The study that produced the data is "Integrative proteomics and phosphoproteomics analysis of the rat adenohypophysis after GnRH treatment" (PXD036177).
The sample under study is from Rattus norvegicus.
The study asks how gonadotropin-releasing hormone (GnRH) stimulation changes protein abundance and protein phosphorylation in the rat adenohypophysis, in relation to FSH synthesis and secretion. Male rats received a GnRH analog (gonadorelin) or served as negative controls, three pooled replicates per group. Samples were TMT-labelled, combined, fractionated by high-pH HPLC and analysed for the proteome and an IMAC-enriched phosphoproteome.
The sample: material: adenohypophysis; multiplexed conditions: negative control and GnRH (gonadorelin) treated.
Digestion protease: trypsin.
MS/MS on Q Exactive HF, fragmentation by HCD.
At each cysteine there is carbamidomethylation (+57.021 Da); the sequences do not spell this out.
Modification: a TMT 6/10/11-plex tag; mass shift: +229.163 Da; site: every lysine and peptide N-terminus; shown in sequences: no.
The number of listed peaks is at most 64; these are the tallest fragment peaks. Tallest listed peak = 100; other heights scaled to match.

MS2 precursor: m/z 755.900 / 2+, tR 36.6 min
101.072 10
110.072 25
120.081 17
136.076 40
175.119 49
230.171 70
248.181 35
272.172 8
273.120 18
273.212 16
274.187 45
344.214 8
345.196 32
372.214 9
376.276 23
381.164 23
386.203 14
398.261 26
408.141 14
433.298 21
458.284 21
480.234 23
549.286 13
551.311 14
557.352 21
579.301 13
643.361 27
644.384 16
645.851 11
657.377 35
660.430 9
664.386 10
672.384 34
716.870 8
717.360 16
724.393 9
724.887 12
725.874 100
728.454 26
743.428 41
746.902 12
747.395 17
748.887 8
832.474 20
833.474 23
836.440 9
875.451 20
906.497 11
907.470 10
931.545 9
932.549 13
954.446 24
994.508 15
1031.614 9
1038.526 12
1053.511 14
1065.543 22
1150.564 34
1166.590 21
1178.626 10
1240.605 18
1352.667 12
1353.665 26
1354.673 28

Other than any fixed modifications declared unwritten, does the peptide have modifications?
No, nothing to report.

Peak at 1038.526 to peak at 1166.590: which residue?
The interval measures 128.064 and matches glutamine (Q), residue mass 128.059.

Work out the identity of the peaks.
175.12 y1, 954.45 y8, 1053.51 y9, 345.20 b1, 458.28 b2, 557.35 b3, 644.38 b4, 875.45 b6, 1038.53 b7, 1166.59 b8, 746.90 prec-H2O++, 747.40 prec-NH3++, 101.07 imm. Q, 136.08 imm. Y, 230.17 intact tag

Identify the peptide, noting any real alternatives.
DLVSCAYQVAR
Match confidence: 99%
Not ruled out: none found

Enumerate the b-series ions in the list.
b1, b2, b3, b4, b6, b7 and b8.

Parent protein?
Fibroblast growth factor receptor 1 (Fgfr1, Q04589), residues 599 to 609; it is shared, with other genes numbering 2.